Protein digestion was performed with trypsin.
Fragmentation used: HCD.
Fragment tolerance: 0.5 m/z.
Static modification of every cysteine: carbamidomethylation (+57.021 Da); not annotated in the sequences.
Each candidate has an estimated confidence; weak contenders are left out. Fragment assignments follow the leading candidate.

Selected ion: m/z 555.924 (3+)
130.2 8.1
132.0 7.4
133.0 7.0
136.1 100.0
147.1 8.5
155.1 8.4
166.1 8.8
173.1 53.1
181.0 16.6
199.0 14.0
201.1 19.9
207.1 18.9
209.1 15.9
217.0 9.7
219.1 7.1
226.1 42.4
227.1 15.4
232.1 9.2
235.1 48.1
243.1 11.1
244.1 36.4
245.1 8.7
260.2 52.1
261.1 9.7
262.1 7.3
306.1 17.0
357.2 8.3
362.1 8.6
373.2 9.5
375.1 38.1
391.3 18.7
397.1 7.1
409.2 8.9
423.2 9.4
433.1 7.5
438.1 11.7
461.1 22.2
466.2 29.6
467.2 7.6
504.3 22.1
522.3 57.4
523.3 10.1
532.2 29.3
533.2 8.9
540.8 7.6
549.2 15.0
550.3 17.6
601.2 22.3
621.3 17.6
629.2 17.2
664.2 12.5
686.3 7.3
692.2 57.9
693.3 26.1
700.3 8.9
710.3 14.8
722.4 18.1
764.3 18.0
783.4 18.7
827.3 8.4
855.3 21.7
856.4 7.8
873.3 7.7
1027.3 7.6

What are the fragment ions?
y1 = 132.0 | y2 = 260.2 | y3 = 375.1 | y4 = 522.3 | y5 = 621.3 | y6 = 722.4 | y7 2+ = 397.1 | b5 = 550.3 | b6 = 710.3 | b7 = 873.3 | y2-NH3 = 243.1 | y3-H2O = 357.2 | y4-H2O = 504.3 | b4-H2O = 461.1 | b5-H2O = 532.2 | b6-H2O = 692.2 | b7-H2O = 855.3 | b9-H2O = 1027.3 | a2 = 217.0 | imm Y = 136.1 | b5-H2O iso1 = 533.2 | b6-H2O iso1 = 693.3 | b7-H2O iso1 = 856.4

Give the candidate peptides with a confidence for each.
EDPHACYATVFDKL (confidence 99%)